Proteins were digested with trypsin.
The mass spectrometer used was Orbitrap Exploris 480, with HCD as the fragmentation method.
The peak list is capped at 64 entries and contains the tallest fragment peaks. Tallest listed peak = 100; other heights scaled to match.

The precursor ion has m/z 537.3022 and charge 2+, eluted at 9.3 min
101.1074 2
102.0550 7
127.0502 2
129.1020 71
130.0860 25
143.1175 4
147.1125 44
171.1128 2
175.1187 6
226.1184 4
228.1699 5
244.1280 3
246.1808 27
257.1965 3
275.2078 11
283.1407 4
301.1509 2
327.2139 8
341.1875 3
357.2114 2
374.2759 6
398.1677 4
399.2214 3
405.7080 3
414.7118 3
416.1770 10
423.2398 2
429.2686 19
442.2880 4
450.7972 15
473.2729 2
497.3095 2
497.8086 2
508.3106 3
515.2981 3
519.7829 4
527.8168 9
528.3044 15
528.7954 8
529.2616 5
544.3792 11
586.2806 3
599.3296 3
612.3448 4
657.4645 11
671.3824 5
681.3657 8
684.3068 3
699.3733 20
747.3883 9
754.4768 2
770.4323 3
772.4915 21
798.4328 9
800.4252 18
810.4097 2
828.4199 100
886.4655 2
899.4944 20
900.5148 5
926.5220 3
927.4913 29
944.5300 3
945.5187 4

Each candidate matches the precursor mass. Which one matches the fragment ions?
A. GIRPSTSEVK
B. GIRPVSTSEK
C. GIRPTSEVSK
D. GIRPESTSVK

(A)
Match counts for b and y ions: 10 for A, 6 for B, 6 for C and 8 for D.

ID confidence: 99%
What each peak is:
- b(8), 828.4199
- y(1)-H2O, 129.1020
- y(1), 147.1125
- b(9), 927.4913
- y(2), 246.1808
- y(1)-NH3, 130.0860
- a(9), 899.4944
- b(7), 699.3733
- a(8), 800.4252
- y(7), 747.3883
- b(3), 327.2139
- b(7)-H2O, 681.3657
- imm. E, 102.0550
- y(2)-H2O, 228.1699
- a(7), 671.3824
- a(2), 143.1175
- b(6), 612.3448
- b(7)-H2O^2+, 341.1875
- b(8)^2+, 414.7118
- b(8)-H2O^2+, 405.7080
- y(8)-NH3, 886.4655
- imm. K, 101.1074
- y(3)-H2O, 357.2114
- b(8)-H2O, 810.4097
- b(2), 171.1128